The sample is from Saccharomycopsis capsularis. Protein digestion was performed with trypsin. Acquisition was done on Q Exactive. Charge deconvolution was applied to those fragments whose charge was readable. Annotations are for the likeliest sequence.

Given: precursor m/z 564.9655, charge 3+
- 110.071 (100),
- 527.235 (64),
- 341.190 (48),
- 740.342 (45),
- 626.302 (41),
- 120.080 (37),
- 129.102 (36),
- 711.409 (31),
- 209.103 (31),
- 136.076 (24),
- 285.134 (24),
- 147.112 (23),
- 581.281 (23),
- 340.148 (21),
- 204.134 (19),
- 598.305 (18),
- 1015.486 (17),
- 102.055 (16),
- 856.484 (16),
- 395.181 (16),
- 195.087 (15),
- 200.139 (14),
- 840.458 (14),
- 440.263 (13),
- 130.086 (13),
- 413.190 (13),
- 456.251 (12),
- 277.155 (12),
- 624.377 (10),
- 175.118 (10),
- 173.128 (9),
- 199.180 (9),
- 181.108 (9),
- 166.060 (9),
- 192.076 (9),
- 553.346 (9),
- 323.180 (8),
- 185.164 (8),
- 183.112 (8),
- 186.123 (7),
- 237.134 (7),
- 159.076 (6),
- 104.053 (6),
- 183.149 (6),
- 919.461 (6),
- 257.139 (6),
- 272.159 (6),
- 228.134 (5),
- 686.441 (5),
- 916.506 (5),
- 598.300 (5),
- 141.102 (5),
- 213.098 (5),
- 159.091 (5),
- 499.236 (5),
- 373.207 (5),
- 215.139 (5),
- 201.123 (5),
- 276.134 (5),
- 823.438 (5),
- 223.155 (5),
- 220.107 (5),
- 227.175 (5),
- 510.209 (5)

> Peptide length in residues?
Peptide length = 15 residues.

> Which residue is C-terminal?
Lysine (K).

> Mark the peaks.
y1 +K: 147.112
y2 +G: 204.134
y3 +H: 341.190
y4 +V: 440.263
y5 +L: 553.346
y6 +A: 624.377
y7 +S: 711.409
y8 +E: 840.458
b2 +HF: 285.134
b3 +Q: 413.190
b4 +N: 527.235
b5 +V: 626.302
b6 +N: 740.342
y1-H2O: 129.102
y1-NH3: 130.086
y2-H2O: 186.123
y3-H2O: 323.180
y8-NH3: 823.438
b3-H2O: 395.181
b4-NH3: 510.209
a2: 257.139
a4: 499.236
a5: 598.305
int SA: 159.076
int HG: 195.087
int NI-CO: 200.139
int NI: 228.134
int VH: 237.134
int SAL: 272.159
int FQ: 276.134
E immonium: 102.055
H immonium: 110.071
F immonium: 120.080

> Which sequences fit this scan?
HFQNVNIESALVHGK
Match confidence: almost certain
Could also be: -